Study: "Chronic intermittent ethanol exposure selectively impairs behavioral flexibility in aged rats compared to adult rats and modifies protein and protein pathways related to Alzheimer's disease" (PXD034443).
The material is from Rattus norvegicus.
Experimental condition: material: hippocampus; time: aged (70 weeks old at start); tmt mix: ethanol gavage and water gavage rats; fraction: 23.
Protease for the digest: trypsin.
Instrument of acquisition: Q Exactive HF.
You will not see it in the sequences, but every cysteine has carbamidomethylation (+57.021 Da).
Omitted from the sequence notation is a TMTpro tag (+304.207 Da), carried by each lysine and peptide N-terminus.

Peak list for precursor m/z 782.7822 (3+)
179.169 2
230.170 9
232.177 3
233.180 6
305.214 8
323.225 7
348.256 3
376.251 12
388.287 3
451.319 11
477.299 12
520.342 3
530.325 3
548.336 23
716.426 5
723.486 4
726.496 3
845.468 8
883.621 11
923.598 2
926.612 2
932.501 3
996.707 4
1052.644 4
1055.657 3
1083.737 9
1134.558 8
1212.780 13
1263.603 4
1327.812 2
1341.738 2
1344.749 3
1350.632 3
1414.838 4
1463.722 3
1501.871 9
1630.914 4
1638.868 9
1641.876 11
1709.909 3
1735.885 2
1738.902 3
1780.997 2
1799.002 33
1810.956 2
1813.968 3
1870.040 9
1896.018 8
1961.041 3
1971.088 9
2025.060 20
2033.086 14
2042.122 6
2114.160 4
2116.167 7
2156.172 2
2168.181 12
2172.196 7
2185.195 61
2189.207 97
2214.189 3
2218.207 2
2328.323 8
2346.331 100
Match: ATAPAESSDESIKK, very strong, 99%
Mass error: -0.5 ppm | Intensity explained: 49% | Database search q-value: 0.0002 | Precursor neutral mass: 2345.325 Da | Order taken from the database: P4-A5
Peak identities:
179.169 2 unknown
230.170 9 unknown
232.177 3 unknown
233.180 6 unknown
305.214 8 whole tag
323.225 7 unknown
348.256 3 a1
376.251 12 b1
388.287 3 unknown
451.319 11 y1
477.299 12 b2
520.342 3 a3
530.325 3 b3-18
548.336 23 b3
716.426 5 b5
723.486 4 unknown
726.496 3 unknown
845.468 8 b6
883.621 11 y2
923.598 2 unknown
926.612 2 unknown
932.501 3 b7
996.707 4 y3
1052.644 4 unknown
1055.657 3 unknown
1083.737 9 y4
1134.558 8 b9
1212.780 13 y5
1263.603 4 b10
1327.812 2 y6
1341.738 2 unknown
1344.749 3 unknown
1350.632 3 b11
1414.838 4 y7
1463.722 3 b12
1501.871 9 y8
1630.914 4 y9
1638.868 9 unknown
1641.876 11 unknown
1709.909 3 unknown
1735.885 2 unknown
1738.902 3 unknown
1780.997 2 y11-18
1799.002 33 y11
1810.956 2 unknown
1813.968 3 unknown
1870.040 9 y12
1896.018 8 b13
1961.041 3 unknown
1971.088 9 y13
2025.060 20 unknown
2033.086 14 unknown
2042.122 6 unknown
2114.160 4 unknown
2116.167 7 unknown
2156.172 2 unknown
2168.181 12 unknown
2172.196 7 unknown
2185.195 61 unknown
2189.207 97 unknown
2214.189 3 unknown
2218.207 2 unknown
2328.323 8 unknown
2346.331 100 precursor